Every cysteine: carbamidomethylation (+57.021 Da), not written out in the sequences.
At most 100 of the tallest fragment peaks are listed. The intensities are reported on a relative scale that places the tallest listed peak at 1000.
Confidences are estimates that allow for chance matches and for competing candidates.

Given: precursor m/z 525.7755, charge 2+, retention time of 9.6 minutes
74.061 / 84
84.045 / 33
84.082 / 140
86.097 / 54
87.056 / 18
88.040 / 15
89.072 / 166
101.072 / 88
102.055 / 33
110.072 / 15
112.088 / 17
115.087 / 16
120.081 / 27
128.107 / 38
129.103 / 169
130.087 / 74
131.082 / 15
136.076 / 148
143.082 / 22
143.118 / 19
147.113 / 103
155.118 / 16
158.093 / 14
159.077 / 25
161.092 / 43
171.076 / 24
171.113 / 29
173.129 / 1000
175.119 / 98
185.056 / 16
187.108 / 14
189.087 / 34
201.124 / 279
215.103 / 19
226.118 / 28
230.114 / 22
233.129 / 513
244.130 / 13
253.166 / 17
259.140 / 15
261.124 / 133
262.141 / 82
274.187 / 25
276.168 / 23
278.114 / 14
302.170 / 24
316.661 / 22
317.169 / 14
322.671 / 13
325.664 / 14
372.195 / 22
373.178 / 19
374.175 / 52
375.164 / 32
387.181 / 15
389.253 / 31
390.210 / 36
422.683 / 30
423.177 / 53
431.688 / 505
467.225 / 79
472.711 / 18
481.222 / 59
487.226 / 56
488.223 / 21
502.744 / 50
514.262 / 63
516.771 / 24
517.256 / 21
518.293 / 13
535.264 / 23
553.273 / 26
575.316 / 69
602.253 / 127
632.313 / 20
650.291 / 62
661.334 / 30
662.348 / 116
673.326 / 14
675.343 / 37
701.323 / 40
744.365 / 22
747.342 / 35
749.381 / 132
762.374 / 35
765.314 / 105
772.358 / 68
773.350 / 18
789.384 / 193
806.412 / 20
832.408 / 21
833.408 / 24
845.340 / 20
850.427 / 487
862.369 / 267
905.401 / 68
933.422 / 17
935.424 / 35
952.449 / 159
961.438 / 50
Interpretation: TVTSSGELTR
Confidence in the match: 99%
Modifications: none
Calculated mass: 1049.5353 Da
Share of listed intensity explained: 35%
Cleavages seen: 8 of 9
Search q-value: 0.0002
Protein's organism: Myxococcus xanthus
Order not shown by the fragments: T1-V2
Matched peaks: 74.061 is a1, 84.045 is E-H2O immonium, 86.097 is L/I immonium, 102.055 is E immonium, 112.088 is R-NH3 immonium, 158.093 is y1-NH3, 173.129 is a2, 175.119 is y1, 201.124 is b2, 259.140 is y2-NH3, 276.168 is y2, 302.170 is b3, 322.671 is y6-H2O 2+, 389.253 is y3, 516.771 is prec-H2O 2+, 518.293 is y4, 575.316 is y5, 662.348 is y6, 749.381 is y7, 833.408 is y8-NH3, 850.427 is y8

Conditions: The specimen is from Myxococcus xanthus DK 1622. Recorded for this sample: strain: DK1622 derivative. Digestion of the proteins employed trypsin. The data come from Q Exactive.